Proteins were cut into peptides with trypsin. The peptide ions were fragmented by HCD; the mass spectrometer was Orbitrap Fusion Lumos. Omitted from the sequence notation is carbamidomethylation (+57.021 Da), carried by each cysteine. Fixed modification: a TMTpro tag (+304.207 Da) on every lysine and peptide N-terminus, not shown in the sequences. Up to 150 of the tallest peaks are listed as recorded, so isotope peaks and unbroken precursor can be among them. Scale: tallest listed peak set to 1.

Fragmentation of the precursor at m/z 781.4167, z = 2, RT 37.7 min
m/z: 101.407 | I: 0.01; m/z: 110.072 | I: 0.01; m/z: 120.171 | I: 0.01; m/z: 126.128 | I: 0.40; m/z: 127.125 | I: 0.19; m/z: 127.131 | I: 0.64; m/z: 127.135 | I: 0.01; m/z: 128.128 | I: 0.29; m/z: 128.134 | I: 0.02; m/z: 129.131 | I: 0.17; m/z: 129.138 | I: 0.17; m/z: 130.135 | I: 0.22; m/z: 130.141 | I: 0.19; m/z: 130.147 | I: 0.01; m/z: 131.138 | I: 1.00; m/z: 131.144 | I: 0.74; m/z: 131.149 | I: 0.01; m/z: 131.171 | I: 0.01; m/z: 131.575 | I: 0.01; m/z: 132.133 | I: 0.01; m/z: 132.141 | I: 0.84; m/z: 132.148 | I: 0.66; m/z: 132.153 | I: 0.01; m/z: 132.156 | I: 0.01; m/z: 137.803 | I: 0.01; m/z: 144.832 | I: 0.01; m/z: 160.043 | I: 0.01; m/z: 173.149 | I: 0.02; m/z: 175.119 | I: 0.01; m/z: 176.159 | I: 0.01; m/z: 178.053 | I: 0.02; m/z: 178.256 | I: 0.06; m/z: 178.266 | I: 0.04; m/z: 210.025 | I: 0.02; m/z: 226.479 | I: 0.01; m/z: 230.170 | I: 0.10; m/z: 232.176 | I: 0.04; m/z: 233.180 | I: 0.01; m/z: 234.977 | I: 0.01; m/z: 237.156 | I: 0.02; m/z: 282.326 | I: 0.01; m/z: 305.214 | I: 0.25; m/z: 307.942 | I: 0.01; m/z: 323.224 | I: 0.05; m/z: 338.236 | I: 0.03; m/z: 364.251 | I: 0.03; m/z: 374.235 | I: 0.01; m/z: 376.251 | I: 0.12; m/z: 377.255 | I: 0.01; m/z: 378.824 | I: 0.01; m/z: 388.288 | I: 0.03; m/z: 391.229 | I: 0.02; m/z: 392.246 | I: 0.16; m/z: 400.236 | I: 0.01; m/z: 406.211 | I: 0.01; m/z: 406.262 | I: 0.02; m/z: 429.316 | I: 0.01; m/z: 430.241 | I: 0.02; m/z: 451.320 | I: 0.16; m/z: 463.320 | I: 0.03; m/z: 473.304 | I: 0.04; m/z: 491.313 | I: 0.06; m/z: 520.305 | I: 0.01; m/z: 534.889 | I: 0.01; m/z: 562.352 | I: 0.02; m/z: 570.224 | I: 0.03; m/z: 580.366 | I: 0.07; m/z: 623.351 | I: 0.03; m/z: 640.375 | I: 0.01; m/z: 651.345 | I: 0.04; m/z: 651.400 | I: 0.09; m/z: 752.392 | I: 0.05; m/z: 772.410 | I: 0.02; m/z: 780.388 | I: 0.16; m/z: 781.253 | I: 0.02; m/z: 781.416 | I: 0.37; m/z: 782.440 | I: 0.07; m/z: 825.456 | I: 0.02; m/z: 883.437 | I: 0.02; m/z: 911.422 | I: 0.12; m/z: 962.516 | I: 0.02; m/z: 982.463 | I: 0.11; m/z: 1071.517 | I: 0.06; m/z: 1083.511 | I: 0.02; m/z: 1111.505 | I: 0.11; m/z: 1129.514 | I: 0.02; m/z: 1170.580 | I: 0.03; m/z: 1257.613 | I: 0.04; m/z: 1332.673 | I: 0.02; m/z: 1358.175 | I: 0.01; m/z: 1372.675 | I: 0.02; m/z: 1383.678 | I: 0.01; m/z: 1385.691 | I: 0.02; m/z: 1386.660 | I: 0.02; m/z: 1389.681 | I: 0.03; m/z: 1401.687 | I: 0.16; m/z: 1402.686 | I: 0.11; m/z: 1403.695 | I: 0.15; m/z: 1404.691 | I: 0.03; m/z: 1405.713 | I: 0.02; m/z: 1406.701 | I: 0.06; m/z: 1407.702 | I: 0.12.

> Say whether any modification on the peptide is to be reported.
No.

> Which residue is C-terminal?
Lysine, written K.

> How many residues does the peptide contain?
8 residues in total.

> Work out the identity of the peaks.
reporter at 126.128, reporter at 127.125, reporter at 127.131, reporter at 127.135, reporter at 128.128, reporter at 128.134, reporter at 129.131, reporter at 129.138, reporter at 130.135, reporter at 130.141, reporter at 130.147, reporter at 131.138, reporter at 131.144, reporter at 131.149, reporter at 132.133, reporter at 132.141, reporter at 132.148, reporter at 132.153, intact tag at 305.214, a1+ at 364.251, b1+ at 392.246, y1+ at 451.320, a2+ at 463.320, b2-H2O+ at 473.304, b2+ at 491.313, y2-H2O+ at 562.352, y2+ at 580.366, a3+ at 623.351, b3+ at 651.345, y3+ at 651.400, precursor-H2O++ at 772.410, precursor++ at 781.416, a5+ at 883.437, b5+ at 911.422, b6+ at 982.463, y6+ at 1071.517, a7+ at 1083.511, b7+ at 1111.505, y7+ at 1170.580

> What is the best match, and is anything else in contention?
SVCEMAEK
Probability: 0.99